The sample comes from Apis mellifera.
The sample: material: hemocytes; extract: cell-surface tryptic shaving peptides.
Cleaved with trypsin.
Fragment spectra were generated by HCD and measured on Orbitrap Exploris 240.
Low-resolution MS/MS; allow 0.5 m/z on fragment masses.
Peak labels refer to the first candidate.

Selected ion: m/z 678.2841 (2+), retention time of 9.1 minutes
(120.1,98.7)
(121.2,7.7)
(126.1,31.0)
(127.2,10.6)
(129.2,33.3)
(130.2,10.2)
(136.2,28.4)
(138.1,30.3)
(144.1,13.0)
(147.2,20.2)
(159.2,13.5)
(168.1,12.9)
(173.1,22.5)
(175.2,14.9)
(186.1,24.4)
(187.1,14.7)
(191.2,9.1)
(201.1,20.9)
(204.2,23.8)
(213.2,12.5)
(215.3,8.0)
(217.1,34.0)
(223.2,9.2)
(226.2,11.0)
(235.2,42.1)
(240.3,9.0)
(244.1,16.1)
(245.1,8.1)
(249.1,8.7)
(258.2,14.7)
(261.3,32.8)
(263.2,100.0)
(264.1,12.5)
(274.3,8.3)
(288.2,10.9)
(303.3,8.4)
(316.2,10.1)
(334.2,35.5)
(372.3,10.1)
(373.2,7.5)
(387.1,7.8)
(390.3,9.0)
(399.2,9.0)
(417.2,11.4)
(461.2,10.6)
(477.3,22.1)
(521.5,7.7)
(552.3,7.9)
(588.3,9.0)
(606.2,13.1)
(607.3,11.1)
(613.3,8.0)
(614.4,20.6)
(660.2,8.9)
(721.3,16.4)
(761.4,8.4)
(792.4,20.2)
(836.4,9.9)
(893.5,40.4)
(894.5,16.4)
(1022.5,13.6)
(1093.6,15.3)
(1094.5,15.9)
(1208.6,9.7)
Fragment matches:
147.2	y1
261.3	y2
390.3	y3
477.3	y4
606.2	y5
721.3	y6
792.4	y7
893.5	y8
1022.5	y9
1093.6	y10
1208.6	y11
263.2	b2
334.2	b3
129.2	y1-H2O
372.3	y3-H2O
588.3	y5-H2O
316.2	b3-H2O
235.2	a2
894.5	y8 isotope
Candidates, best first:
1. FDAETADESENK (very high, 99%)
Backbone bonds with an ion: 11 of 11; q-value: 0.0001; Protein match: E3 ubiquitin protein ligase (LOC552647, A0A7M7KZ89); Location: 101-112; Species: Apis mellifera; Stretches of unproven order: none